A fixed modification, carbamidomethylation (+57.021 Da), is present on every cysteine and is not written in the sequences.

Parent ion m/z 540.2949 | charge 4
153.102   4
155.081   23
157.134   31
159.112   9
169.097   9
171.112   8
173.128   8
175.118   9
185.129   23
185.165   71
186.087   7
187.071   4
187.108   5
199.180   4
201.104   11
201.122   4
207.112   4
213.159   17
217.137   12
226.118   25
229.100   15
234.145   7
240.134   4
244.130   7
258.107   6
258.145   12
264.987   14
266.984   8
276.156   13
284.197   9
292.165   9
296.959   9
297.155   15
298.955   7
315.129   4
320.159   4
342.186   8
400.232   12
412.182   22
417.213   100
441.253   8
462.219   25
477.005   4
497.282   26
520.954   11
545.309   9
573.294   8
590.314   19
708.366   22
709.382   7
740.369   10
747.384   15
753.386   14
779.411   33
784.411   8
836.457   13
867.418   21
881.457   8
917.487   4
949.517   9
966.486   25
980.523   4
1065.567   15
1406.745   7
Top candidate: VIPGAADKPMIVVNYKGEEK, probability 99%
Elemental formula: C97H160N24O29S; Calculated mass: 2157.1504 Da; Intensity explained: 38%; Cleavages seen: 10 of 19; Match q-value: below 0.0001; Protein match: Uncharacterized protein (LOC100798307, A0A0R0KKU3); Location: 97-116; Protein's organism: Glycine max; Precursor neutral mass: 2157.150 Da
Identified fragments: 185.165: a2 | 213.159: b2 | 226.118: int. PGA | 258.107: int. AAD | 258.145: y2-H2O | 276.156: y2 | 297.155: int. PGAA | 315.129: int. GAAD | 342.186: int. PMI | 412.182: int. PGAAD | 441.253: int. PMIV | 462.219: y4 | 573.294: y5-NH3 | 590.314: y5 | 753.386: y6 | 867.418: y7 | 966.486: y8 | 980.523: b10 | 1065.567: y9 | 1406.745: y12

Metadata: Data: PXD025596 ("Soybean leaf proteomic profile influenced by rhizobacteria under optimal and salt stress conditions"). Material from Glycine max was analysed. Conditions of this sample: material: leaf; setting: growth chamber, vermiculite; time: 28 days after planting. Protease: trypsin. For these measurements the instrument was Q Exactive HF.